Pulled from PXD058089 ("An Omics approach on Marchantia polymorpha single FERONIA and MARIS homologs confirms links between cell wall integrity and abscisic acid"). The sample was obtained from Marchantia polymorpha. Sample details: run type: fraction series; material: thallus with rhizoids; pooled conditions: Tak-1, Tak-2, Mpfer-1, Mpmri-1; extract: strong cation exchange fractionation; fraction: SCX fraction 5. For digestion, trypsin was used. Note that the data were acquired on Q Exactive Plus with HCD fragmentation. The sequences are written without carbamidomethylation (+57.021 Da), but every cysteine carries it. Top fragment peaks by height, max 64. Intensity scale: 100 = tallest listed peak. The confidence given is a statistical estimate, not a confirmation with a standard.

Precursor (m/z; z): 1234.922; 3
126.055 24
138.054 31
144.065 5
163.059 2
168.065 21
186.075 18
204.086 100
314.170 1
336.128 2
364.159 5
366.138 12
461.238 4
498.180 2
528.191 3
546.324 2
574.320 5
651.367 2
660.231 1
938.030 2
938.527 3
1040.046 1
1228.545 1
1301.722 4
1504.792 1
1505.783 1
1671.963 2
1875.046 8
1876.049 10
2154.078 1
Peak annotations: 314.170 b(3) | 461.238 b(4) | 574.320 b(5) | 546.324 a(5) | 138.054 HexNAc fragment | 144.065 HexNAc fragment | 168.065 HexNAc-2H2O | 186.075 HexNAc-H2O | 204.086 HexNAc | 366.138 HexHexNAc | 528.191 Hex2HexNAc | 938.030 Y1^2 | 1671.963 Y0 | 1875.046 Y1 | 938.527 Y1^2 iso1 | 1876.049 Y1 iso1
Plausible peptides:
1. ALEFLPGANLTATLLK carrying about 2029 Da of N-glycan of unsettled composition, taking the precursor as the M+2 isotope peak (90%)